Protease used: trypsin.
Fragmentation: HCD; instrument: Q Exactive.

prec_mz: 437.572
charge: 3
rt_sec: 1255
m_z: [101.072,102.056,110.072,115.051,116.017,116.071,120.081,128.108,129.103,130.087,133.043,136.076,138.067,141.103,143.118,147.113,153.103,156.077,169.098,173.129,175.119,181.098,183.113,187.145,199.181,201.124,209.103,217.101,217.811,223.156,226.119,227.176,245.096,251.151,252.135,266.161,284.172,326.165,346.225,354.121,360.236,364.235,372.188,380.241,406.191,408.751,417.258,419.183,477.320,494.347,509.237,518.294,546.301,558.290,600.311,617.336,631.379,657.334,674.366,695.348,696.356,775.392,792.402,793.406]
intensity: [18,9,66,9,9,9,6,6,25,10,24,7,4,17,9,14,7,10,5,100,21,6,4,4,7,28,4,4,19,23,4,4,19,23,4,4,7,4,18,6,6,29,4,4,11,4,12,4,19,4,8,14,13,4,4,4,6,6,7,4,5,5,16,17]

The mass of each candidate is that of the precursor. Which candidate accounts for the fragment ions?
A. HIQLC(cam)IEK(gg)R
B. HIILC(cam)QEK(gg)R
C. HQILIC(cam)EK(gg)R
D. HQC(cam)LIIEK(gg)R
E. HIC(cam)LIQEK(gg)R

Answer: B
Ion types: b and y; matched: 4 for A, 7 for B, 3 for C, 3 for D and 5 for E.

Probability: 0.99
Explained peaks:
immonium H	110.07
b3	364.24
immonium C(cam)	133.04
a2	223.16
b2	251.15
y1	175.12
b4	477.32
immonium Q	101.07
b3-H2O	346.23
y3	546.30
y2	417.26
immonium E	102.06
y4	674.37
y4-NH3	657.33